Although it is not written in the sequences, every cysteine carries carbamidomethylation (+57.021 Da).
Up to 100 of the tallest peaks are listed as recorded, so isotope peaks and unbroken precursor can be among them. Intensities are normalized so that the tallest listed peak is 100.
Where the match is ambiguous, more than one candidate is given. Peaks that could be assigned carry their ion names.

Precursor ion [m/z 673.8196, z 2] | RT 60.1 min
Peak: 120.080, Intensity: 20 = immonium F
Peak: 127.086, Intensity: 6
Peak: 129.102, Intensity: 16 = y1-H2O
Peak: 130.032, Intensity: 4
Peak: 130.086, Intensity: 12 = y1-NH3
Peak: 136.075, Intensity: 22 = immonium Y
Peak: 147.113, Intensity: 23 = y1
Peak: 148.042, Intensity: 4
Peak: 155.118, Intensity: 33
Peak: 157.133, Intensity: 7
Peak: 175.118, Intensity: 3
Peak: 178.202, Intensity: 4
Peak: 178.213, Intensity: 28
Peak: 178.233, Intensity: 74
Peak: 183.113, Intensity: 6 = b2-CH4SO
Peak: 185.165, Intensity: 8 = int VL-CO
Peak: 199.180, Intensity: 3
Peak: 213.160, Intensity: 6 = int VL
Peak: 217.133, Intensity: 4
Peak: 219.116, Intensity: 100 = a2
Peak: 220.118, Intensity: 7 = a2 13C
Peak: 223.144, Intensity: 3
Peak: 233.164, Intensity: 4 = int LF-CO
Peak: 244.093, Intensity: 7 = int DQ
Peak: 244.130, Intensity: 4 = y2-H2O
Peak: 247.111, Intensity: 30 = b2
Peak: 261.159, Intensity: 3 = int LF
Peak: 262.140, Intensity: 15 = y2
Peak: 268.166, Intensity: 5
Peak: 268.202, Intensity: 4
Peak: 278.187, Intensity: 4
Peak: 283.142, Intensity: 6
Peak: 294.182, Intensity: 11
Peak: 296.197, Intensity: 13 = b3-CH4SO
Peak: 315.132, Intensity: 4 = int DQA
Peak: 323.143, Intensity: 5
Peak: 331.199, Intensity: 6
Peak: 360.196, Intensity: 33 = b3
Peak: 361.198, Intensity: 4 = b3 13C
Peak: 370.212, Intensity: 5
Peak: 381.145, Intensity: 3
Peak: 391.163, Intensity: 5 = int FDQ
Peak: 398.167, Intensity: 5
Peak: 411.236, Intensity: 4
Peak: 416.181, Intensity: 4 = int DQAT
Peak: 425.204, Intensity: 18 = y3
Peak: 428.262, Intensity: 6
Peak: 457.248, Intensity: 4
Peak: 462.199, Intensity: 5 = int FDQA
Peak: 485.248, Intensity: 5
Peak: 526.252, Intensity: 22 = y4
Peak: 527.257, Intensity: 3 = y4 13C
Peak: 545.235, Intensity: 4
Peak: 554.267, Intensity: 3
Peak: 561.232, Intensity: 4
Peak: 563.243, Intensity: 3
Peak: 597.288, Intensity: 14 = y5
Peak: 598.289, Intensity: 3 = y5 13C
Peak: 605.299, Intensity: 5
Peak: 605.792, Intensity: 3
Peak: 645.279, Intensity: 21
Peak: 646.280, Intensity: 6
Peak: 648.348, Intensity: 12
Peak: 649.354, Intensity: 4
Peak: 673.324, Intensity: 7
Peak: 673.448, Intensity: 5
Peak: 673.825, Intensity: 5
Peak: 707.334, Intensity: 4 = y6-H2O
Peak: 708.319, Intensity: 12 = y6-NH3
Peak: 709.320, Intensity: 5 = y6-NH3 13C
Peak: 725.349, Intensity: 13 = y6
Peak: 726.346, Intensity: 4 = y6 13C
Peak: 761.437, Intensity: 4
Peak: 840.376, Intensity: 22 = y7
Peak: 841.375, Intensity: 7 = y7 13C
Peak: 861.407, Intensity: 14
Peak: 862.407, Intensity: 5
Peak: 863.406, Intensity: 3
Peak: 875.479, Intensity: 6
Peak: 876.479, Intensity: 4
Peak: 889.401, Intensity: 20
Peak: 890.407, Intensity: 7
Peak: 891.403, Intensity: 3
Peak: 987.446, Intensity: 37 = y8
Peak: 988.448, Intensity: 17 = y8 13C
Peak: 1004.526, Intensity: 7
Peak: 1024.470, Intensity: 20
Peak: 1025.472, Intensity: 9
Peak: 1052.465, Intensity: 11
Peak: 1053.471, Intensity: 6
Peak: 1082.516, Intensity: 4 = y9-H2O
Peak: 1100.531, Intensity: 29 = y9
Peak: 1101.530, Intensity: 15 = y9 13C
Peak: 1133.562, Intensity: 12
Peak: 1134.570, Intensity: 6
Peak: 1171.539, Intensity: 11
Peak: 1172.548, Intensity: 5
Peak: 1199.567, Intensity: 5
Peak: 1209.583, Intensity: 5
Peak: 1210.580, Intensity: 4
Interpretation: M(ox)VLFDQATYDK (confidence 99%)
Modified residues: oxidation on M1; Precursor mass error: +1.7 ppm; Intensity explained: 54%; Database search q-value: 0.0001; Measured neutral mass: 1345.625 Da

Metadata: The sample is from Arabidopsis thaliana. Experimental condition: strain: Col-0; method: IP-MS, 140 min gradient, Orbitrap. The digestion used trypsin. The spectra were recorded with HCD fragmentation.